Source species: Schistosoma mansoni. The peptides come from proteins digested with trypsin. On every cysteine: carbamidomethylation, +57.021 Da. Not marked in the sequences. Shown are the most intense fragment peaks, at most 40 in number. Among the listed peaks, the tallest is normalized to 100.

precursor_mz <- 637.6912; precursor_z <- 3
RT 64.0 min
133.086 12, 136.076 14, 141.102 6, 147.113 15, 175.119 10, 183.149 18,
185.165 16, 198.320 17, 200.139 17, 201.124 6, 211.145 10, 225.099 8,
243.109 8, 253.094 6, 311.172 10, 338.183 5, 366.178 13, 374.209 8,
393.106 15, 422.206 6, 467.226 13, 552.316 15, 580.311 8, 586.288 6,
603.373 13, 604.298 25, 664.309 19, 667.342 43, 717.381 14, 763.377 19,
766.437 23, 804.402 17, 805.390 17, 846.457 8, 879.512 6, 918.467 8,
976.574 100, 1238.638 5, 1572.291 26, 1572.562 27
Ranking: {"QNITLDHIPIYTEILK": "90%"}
Modifications: none; Backbone bonds with an ion: 5 of 15; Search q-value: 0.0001; Order taken from the database: Q1-N2, I3-I8, P9-I10, T12-L15
Peak annotations:
  136.076 immonium Y
  147.113 y(1)
  183.149 int. IP-CO
  211.145 int. IP
  225.099 b(2)-H2O
  243.109 b(2)
  253.094 int. DH
  338.183 b(3)-H2O
  366.178 int. LDH
  374.209 int. PIY
  467.226 int. TLDH
  552.316 b(5)-H2O
  603.373 y(5)
  604.298 int. PIYTE
  667.342 b(6)-H2O
  717.381 int. PIYTEI
  766.437 y(6)
  804.402 b(7)-H2O
  805.390 b(7)-NH3
  918.467 b(8)-NH3
  976.574 y(8)